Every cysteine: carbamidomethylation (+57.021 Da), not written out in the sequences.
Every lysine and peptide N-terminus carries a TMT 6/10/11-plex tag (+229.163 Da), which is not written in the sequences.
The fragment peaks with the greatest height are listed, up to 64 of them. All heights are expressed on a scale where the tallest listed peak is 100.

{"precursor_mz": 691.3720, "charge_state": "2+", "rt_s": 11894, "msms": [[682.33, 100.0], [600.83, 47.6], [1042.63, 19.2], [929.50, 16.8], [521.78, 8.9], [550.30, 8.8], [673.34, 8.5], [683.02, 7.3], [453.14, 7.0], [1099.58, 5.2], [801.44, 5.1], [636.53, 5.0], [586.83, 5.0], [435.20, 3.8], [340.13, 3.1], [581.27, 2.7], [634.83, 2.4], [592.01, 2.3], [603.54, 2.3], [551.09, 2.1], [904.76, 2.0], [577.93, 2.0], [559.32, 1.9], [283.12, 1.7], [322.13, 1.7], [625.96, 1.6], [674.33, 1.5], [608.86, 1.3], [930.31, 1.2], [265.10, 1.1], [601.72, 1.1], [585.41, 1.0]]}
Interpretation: SLEELQIGTY
Chance of being right: 99%
Modifications: only the fixed ones | Mass error: -3.3 ppm | Bond coverage: 5 of 9 | Protein's organism: Rattus norvegicus | Measured neutral mass: 1380.729 Da | Termini: one end was not made by the enzyme | Order not fixed by the main ion series: S1-E3, E4-L5, T9-Y10
Marked peaks: precursor-H2O 2+ at 682.33, b7 at 1042.63, b6 at 929.50, y4 at 453.14, b8 at 1099.58, b5 at 801.44, y4-H2O at 435.20, y3 at 340.13, y5 at 581.27, b3 at 559.32, y2 at 283.12, b6 isotope at 930.31

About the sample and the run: Biological source: Rattus norvegicus. Recorded for this sample: strain: Han Wistar (RjHan:WI); time: 12 weeks on diet; diet: CDAA and CSAA animals mixed in one TMT plex. Protease: trypsin. Setup: Orbitrap Fusion Lumos, CID. MS2 resolution: low (0.5 m/z tolerance).